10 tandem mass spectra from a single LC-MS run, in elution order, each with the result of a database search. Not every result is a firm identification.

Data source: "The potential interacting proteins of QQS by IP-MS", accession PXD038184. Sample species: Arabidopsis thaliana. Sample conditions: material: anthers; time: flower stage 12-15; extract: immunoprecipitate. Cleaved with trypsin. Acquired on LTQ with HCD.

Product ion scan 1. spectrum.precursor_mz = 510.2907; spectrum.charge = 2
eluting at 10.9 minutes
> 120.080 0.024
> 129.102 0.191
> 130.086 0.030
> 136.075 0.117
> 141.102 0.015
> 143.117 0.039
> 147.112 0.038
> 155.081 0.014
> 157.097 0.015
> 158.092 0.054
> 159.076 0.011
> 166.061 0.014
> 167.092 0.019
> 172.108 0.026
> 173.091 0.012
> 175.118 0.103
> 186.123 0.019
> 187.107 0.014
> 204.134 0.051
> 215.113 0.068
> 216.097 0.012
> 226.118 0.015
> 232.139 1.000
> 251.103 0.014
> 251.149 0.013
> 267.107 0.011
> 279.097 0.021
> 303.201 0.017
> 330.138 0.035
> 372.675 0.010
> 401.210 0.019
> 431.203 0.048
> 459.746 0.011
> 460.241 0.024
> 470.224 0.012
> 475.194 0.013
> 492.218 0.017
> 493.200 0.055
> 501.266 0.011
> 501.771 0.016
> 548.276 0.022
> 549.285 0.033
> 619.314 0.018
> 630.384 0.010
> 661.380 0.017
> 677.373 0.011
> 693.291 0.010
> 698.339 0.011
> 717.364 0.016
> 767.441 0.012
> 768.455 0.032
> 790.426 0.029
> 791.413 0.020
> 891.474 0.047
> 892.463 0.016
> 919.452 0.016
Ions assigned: 147.112 is y1 | 204.134 is y2 | 303.201 is y3 | 661.380 is y7 | 790.426 is y8 | 891.474 is y9 | 129.102 is y1-H2O | 130.086 is y1-NH3 | 186.123 is y2-H2O | 187.107 is y2-NH3 | 501.771 is precursor-NH3(2+)
Leading candidate: KTEASSLVGK (confidence 90%)

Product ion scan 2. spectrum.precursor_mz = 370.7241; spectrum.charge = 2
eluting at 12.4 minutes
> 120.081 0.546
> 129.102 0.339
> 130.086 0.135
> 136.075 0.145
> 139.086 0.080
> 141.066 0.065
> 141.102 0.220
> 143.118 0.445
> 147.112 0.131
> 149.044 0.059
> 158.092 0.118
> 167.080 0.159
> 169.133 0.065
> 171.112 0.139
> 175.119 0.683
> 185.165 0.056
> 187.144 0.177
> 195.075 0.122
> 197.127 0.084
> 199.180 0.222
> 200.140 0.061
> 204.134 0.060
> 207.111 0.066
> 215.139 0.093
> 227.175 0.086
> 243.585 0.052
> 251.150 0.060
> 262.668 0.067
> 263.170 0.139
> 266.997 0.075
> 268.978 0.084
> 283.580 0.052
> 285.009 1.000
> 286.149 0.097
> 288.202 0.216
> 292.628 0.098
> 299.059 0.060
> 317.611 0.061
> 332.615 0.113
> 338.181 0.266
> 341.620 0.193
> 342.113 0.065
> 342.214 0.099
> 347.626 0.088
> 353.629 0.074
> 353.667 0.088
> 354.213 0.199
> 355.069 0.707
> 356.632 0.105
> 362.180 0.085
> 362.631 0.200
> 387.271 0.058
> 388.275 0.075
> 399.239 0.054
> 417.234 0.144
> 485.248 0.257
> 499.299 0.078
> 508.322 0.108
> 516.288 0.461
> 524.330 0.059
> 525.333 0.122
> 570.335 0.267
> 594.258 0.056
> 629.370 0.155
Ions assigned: no assignments
Leading candidate: no confident match

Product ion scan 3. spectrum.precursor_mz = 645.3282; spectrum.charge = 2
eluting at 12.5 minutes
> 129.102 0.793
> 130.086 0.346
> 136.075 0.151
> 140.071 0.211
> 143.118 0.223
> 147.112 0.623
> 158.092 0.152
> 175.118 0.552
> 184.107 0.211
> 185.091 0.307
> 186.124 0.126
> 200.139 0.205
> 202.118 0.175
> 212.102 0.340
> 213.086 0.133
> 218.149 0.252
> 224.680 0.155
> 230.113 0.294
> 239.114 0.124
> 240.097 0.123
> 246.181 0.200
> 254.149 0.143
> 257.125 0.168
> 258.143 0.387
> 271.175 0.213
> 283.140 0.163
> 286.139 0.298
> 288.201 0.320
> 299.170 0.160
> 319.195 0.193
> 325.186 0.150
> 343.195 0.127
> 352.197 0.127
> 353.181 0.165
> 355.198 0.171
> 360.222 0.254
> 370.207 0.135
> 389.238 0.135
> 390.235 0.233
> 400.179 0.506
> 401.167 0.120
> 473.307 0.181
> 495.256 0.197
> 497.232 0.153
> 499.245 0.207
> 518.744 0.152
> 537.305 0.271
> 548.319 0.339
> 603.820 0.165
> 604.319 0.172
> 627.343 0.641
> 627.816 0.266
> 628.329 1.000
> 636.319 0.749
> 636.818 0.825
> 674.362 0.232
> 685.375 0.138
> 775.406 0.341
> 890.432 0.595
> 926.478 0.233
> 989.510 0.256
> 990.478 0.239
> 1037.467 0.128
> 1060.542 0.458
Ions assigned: 147.112 is y1 | 218.149 is y2 | 319.195 is y3 | 390.235 is y4 | 537.305 is y5 | 674.362 is y6 | 775.406 is y7 | 890.432 is y8 | 989.510 is y9 | 495.256 is y9(2+) | 1060.542 is y10 | 230.113 is b2 | 129.102 is y1-H2O | 130.086 is y1-NH3 | 200.139 is y2-H2O | 212.102 is b2-H2O | 213.086 is b2-NH3 | 283.140 is b3-H2O | 497.232 is b5-H2O | 202.118 is a2 | 636.319 is precursor-H2O(2+) | 636.818 is precursor-NH3(2+) | 286.139 is internal-AVD
Leading candidate: QTAVDTHFATAK (confidence 99%)

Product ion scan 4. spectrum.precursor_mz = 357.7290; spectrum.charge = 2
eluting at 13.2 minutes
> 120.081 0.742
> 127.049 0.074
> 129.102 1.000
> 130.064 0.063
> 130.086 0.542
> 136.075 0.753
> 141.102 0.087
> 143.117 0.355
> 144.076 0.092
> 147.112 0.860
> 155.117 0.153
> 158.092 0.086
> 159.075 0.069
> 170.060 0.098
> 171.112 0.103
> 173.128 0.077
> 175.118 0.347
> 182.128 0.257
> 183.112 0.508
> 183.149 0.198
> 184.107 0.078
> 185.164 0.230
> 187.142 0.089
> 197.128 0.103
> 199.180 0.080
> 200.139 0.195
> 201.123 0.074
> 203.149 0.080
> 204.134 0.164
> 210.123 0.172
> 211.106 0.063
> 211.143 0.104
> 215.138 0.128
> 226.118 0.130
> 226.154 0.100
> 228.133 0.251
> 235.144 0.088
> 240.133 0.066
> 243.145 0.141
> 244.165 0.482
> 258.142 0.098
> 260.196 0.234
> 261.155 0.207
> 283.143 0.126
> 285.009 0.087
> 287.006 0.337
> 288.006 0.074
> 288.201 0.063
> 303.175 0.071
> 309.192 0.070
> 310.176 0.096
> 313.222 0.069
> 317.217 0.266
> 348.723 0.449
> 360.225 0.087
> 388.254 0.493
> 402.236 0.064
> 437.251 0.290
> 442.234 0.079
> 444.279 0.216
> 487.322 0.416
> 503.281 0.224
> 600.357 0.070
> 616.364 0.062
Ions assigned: 147.112 is y1 | 260.196 is y2 | 317.217 is y3 | 388.254 is y4 | 487.322 is y5 | 244.165 is y5(2+) | 228.133 is b2 | 129.102 is y1-H2O | 130.086 is y1-NH3 | 210.123 is b2-H2O | 211.106 is b2-NH3 | 309.192 is b3-H2O | 310.176 is b3-NH3 | 437.251 is b5-H2O | 200.139 is a2 | 348.723 is precursor-H2O(2+)
Leading candidate: QVVAGLK (confidence 85%) or none of these (confidence 15%)

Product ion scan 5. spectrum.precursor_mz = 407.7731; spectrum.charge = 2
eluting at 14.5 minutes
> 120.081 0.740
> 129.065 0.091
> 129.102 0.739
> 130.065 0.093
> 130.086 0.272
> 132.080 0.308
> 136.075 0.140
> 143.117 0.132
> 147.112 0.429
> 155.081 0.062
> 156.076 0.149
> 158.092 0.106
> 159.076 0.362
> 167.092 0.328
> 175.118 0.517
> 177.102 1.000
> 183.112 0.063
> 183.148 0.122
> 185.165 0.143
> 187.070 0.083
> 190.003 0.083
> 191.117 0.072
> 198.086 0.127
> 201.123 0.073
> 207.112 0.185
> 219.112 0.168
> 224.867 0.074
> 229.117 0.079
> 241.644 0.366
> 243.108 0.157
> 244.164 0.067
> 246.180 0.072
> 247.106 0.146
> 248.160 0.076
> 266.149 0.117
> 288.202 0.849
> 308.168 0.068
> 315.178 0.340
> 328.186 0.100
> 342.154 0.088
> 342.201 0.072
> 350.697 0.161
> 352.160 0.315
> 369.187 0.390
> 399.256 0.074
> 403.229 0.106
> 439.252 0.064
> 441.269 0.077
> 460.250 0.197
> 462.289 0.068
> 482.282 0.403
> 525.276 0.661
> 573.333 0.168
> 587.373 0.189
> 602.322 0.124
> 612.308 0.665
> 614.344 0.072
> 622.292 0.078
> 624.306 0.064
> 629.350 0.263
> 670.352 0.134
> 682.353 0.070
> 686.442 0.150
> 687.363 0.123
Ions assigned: 147.112 is y1 | 246.180 is y2 | 587.373 is y5 | 686.442 is y6 | 129.102 is y1-H2O | 130.086 is y1-NH3 | 439.252 is b4-NH3 | 399.256 is precursor-NH3(2+)
Leading candidate: KVIDLVK (confidence 90%)

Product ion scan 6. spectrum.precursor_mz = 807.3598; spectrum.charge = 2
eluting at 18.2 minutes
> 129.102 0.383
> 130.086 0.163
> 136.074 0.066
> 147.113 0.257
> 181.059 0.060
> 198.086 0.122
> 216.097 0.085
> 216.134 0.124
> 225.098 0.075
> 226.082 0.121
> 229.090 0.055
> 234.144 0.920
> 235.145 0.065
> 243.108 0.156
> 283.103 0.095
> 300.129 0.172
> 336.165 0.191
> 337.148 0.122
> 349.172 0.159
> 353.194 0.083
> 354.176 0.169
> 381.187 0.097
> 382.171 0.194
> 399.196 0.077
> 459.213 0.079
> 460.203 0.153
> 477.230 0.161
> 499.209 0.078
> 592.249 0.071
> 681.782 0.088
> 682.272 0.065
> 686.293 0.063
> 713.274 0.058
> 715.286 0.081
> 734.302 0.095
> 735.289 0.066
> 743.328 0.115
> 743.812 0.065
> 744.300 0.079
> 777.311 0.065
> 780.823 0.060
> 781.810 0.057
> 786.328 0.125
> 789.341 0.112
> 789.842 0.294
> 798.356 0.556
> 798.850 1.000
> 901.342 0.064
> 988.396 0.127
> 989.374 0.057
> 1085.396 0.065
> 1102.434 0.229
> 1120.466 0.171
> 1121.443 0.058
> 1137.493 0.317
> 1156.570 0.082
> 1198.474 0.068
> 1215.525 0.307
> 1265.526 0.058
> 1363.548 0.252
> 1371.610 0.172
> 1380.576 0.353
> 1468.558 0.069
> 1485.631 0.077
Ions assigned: no assignments
Leading candidate: no confident match

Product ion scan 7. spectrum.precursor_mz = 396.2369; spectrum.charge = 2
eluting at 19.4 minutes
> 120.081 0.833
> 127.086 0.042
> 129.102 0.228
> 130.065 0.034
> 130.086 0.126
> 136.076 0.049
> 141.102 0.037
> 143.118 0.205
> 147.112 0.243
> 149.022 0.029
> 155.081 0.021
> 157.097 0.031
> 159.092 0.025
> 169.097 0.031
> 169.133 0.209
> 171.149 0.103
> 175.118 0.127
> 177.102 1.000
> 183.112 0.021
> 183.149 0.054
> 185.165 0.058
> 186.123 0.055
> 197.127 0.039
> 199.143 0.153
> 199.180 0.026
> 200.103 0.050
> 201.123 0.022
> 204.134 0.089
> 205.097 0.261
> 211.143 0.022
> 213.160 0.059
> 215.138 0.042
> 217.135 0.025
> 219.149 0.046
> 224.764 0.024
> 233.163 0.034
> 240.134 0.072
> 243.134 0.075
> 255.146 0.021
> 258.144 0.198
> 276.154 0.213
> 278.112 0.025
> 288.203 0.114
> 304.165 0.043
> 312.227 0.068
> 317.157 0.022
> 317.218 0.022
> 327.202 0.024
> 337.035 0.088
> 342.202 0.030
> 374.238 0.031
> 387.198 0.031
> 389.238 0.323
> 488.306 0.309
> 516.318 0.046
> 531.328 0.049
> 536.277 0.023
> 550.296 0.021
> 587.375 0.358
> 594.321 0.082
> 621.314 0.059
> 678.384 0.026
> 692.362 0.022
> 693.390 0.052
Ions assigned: 147.112 is y1 | 276.154 is y2 | 389.238 is y3 | 488.306 is y4 | 587.375 is y5 | 205.097 is b2 | 304.165 is b3 | 516.318 is b5 | 129.102 is y1-H2O | 130.086 is y1-NH3 | 258.144 is y2-H2O | 177.102 is a2 | 171.149 is internal-VV-CO | 185.165 is internal-VL-CO | 199.143 is internal-VV | 213.160 is internal-VL | 215.138 is internal-LE-CO | 243.134 is internal-LE | 312.227 is internal-VVL | 342.202 is internal-VLE | 120.081 is Imm-F
Leading candidate: GFVVLEK (confidence 99%)

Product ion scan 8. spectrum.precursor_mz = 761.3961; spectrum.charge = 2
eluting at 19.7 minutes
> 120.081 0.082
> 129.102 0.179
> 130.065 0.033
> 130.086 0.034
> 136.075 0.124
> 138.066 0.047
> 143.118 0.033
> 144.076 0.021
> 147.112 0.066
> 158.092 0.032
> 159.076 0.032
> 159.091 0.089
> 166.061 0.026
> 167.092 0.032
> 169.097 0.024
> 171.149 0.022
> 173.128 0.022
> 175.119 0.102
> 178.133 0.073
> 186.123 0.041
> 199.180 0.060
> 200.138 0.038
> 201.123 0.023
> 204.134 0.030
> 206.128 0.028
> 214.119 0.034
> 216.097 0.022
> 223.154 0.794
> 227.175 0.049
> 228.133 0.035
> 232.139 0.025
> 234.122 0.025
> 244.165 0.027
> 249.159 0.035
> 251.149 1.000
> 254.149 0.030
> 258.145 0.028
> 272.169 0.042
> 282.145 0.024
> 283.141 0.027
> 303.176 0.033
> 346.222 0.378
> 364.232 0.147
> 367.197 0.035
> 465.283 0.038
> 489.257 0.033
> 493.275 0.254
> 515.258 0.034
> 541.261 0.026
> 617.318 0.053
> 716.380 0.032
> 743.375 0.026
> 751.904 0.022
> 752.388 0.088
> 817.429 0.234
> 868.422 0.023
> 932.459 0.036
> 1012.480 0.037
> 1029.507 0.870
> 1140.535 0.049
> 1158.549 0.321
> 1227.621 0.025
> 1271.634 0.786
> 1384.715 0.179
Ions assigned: 175.119 is y1 | 232.139 is y2 | 303.176 is y3 | 489.257 is y4 | 617.318 is y5 | 716.380 is y6 | 817.429 is y7 | 932.459 is y8 | 1029.507 is y9 | 515.258 is y9(2+) | 1158.549 is y10 | 1271.634 is y11 | 1384.715 is y12 | 251.149 is b2 | 364.232 is b3 | 493.275 is b4 | 158.092 is y1-NH3 | 1012.480 is y9-NH3 | 1140.535 is y10-H2O | 346.222 is b3-H2O | 223.154 is a2 | 465.283 is a4 | 752.388 is precursor-H2O(2+) | 173.128 is internal-TV-CO | 199.180 is internal-LL-CO | 200.138 is internal-VQ-CO | 201.123 is internal-TV | 227.175 is internal-LL | 228.133 is internal-VQ | 541.261 is internal-PDTVQ | 159.091 is Imm-W
Leading candidate: HLLEPDTVQWAGR (confidence 99%)

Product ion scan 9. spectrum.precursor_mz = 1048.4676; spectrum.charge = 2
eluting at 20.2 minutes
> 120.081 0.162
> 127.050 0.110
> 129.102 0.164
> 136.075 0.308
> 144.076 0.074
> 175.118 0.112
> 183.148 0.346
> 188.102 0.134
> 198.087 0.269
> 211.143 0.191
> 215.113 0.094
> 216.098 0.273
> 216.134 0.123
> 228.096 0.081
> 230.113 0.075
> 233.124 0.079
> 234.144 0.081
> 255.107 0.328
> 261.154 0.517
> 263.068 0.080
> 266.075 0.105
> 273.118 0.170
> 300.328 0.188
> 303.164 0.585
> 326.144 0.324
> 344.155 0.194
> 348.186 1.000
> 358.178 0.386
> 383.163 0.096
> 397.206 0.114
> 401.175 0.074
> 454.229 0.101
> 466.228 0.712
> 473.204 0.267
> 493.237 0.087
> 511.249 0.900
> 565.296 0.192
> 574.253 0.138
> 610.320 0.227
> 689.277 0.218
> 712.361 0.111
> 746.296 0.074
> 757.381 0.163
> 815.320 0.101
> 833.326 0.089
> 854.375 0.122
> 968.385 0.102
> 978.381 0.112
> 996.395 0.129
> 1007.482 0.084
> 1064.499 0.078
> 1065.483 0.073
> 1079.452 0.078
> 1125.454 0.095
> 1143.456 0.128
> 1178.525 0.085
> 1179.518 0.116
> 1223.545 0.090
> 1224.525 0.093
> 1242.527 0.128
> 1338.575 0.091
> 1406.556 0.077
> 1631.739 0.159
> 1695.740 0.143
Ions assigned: no assignments
Leading candidate: none found

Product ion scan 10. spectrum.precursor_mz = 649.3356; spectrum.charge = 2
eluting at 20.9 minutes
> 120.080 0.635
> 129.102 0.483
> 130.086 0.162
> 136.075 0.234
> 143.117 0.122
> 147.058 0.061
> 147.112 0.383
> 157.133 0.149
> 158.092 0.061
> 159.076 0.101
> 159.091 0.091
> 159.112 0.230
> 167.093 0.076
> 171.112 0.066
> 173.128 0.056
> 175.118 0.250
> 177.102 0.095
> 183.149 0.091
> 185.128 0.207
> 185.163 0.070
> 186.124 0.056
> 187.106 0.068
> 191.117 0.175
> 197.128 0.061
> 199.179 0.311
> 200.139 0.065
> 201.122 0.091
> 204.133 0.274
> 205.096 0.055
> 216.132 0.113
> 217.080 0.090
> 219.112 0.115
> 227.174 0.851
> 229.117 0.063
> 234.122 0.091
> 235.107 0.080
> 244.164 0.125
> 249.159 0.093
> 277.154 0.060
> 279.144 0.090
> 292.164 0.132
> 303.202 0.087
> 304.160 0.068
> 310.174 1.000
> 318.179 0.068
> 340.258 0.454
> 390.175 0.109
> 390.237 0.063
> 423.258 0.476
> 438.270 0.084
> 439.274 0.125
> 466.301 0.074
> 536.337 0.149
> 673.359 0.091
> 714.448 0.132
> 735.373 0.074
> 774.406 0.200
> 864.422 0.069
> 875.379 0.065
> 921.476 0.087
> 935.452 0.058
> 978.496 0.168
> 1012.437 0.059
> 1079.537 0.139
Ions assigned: 175.118 is y1 | 304.160 is y2 | 673.359 is y5 | 774.406 is y6 | 921.476 is y7 | 978.496 is y8 | 1079.537 is y9 | 219.112 is b2 | 158.092 is y1-NH3 | 191.117 is a2 | 292.164 is a3 | 120.080 is Imm-F
Leading candidate: AFTGFTQLQER (confidence 90%)